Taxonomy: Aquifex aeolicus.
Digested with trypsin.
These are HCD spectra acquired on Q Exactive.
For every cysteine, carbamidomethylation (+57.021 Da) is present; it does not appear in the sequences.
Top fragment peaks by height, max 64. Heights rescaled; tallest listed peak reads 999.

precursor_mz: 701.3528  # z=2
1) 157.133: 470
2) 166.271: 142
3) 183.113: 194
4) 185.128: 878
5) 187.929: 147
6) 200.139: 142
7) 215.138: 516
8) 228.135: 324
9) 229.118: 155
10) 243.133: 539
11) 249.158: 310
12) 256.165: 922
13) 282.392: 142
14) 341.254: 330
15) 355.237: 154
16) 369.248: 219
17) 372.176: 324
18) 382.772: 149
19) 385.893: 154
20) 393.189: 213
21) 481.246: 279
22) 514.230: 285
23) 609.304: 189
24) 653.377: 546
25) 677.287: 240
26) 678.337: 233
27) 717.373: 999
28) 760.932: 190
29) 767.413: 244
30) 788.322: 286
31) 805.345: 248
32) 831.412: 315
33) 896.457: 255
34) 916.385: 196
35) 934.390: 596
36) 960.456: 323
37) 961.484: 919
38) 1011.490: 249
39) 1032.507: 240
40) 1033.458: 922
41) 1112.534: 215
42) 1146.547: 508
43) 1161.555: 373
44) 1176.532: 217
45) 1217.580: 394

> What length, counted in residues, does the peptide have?
Length: 12 residues.

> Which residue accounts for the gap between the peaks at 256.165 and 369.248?
The gap equals 113.083 and corresponds to leucine or isoleucine (L/I), which has a residue mass of 113.084.

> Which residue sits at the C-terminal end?
Lysine [K].

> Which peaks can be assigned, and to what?
* 514.23 = y4
* 677.29 = y5 +Y
* 805.35 = y6 +Q
* 934.39 = y7 +E
* 1033.46 = y8 +V
* 1146.55 = y9 +L
* 1217.58 = y10 +A
* 609.30 = y10^2
* 185.13 = b2 +LA
* 256.17 = b3 +A
* 369.25 = b4 +L
* 788.32 = y6-NH3
* 916.39 = y7-H2O
* 157.13 = a2
* 341.25 = a4
* 229.12 = int(VE)

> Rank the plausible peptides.
LAALVEQYHDDK
Posterior probability: 99%
Lower-ranked matches: nothing close

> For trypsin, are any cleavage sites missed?
No missed sites.

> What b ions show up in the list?
b2, b3 and b4.

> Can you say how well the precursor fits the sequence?
Referenced to the computed m/z of 701.3541, the error is -1.8 ppm.